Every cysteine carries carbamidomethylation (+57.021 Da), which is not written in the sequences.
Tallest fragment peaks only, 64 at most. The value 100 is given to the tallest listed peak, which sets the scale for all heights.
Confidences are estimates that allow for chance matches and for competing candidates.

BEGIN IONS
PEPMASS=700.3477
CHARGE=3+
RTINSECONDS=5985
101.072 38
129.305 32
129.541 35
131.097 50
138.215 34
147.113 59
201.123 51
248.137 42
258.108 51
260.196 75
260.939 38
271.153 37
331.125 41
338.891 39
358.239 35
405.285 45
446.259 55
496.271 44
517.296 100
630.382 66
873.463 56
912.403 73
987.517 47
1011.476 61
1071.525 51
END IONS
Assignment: ISTQHDETVTNDQIAADLK
Certainty: 99%
PTMs: none
Formula: C87H143N25O35
Calculated mass: 2098.0178 Da
Precursor mass error: +1.6 ppm
Intensity explained: 66%
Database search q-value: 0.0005
Specificity: one end was not made by the enzyme
Annotated peaks: imm. Q 101.072, y1 147.113, b2 201.123, int AAD 258.108, y2 260.196, int TND 331.125, y4 446.259, y5 517.296, y6 630.382, y8 873.463, b8 912.403, y9 987.517, b9 1011.476, y10-NH3 1071.525

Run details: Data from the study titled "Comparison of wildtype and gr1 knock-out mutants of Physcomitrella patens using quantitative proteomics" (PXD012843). Organism(s): Physcomitrium patens. Digestion enzyme: trypsin. Mass spectrometer Q Exactive, fragmentation HCD.